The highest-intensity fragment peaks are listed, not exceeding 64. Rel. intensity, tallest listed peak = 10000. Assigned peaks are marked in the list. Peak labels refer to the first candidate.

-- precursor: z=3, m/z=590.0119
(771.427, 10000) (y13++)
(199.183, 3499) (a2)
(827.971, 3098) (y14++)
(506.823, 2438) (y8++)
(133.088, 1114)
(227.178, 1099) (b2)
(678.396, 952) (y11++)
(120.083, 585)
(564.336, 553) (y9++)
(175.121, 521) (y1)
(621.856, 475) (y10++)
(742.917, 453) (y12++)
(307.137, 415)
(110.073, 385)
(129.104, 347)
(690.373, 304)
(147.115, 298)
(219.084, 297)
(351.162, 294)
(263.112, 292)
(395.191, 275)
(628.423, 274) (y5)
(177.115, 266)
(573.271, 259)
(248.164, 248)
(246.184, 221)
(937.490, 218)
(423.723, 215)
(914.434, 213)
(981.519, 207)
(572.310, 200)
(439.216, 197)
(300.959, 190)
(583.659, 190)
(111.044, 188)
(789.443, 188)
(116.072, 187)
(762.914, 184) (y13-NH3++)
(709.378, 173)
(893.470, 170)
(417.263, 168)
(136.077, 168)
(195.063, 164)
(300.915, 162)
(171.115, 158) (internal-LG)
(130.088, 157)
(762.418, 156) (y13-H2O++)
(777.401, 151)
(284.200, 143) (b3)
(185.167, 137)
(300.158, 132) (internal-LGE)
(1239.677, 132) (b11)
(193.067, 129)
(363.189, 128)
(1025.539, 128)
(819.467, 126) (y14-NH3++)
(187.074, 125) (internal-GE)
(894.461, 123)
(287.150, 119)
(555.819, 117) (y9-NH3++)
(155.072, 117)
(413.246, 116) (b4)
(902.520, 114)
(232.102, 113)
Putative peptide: ILGEIDDIRDVLLQR (very high)
Calculated monoisotopic mass: 1766.9890 Da
Precursor mass error: +14.0 ppm
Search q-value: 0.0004
Source protein: MarR family transcriptional regulator (KIJ07_01160, A0ABS7V0Z6)
Protein positions: 108-122

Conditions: Sample conditions: material: bacterial cells; medium: meat simulation medium; time: exponential growth phase. Protease used: trypsin. Which instrument and fragmentation? Q Exactive HF-X and HCD.